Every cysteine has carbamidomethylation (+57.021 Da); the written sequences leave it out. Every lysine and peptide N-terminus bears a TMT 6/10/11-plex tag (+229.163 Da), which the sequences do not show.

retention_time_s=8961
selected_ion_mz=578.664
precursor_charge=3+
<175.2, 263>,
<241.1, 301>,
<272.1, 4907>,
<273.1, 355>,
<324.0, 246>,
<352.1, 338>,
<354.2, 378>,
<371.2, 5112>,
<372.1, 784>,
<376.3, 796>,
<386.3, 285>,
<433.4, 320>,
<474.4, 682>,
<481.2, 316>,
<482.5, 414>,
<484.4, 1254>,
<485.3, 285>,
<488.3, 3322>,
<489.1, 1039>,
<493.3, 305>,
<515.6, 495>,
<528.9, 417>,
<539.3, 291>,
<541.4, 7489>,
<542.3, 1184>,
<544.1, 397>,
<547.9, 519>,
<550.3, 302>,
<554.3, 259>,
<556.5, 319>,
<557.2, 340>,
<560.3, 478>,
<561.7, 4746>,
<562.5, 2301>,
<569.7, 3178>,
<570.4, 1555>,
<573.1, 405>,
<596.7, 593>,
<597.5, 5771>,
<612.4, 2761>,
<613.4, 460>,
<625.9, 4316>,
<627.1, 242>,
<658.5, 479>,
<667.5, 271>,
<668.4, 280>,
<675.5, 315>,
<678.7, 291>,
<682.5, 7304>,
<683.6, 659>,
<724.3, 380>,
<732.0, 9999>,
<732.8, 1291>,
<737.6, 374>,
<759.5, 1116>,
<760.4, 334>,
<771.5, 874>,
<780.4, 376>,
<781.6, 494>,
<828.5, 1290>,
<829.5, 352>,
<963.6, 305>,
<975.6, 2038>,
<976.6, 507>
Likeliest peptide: EEGILGFFAGLVPR, probability 99%
Backbone bonds with an ion: 10 of 13
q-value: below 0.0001
Source protein: Mitochondrial carrier homolog 2 (MTCH2, Q9Y6C9)
Residues: 172-185
Residues whose order the peaks leave open: E1-I4
Annotation:
175.2,y1
272.1,y2
354.2,y3-NH3
371.2,y3
372.1,y3 isotope
482.5,y9^2+
484.4,y4
485.3,y4 isotope
488.3,b7^2+ or b2
541.4,y5
542.3,y5 isotope
561.7,b8^2+
597.5,b9^2+
612.4,y6
613.4,y6 isotope
625.9,b10^2+
658.5,b4
682.5,b11^2+
732.0,b12^2+
759.5,y7
760.4,y7 isotope
771.5,b5
828.5,b6
829.5,b6 isotope
963.6,y9
975.6,b7
976.6,b7 isotope

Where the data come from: Source species: Homo sapiens. enzyme=trypsin. The instrument in this experiment was Orbitrap Fusion; ions were fragmented by CID. Low-resolution MS/MS; allow 0.5 m/z on fragment masses.